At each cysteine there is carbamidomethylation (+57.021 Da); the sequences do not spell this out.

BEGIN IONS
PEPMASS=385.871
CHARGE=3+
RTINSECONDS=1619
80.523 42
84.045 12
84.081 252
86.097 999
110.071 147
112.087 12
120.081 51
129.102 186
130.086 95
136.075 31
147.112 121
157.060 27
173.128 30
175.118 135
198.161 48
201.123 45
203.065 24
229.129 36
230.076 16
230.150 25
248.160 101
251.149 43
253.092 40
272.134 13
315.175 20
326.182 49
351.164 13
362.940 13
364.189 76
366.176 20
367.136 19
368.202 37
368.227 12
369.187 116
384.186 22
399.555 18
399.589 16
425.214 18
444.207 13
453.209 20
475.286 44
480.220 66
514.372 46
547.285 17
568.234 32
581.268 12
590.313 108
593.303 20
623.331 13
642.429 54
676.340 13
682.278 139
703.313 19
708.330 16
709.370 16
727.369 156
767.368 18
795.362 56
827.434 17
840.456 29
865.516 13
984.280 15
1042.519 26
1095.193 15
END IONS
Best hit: LSDLHDNITK 0.99
PTMs: none
Chemical formula: C49H82N14O18
Share of listed intensity explained: 70%
Backbone bonds with an ion: 9 of 9
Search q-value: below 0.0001
Neutral mass: 1154.591 Da
Matched peaks: 84.081 is Imm-K-NH3, 86.097 is Imm-L/I, 110.071 is Imm-H, 129.102 is y1-H2O+, 130.086 is y1-NH3+, 147.112 is y1+, 173.128 is a2+, 201.123 is b2+, 203.065 is int SD, 230.076 is int DN, 230.150 is y2-H2O+, 248.160 is y2+, 251.149 is int LH, 253.092 is int HD, 364.189 is y6++, 366.176 is int DLH, 367.136 is int HDN, 444.207 is int DNIT, 453.209 is int SDLH, 475.286 is y4+, 480.220 is int LHDN, 590.313 is y5+, 727.369 is y6+, 767.368 is a7+, 795.362 is b7+, 840.456 is y7+, 1042.519 is y9+

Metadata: The sample analysed here came from Schistosoma mansoni. Sample conditions: material: esophageal fragment of adult worm; time: adult, 45 days after mouse infection. Digestion: trypsin. MS used: Q Exactive HF.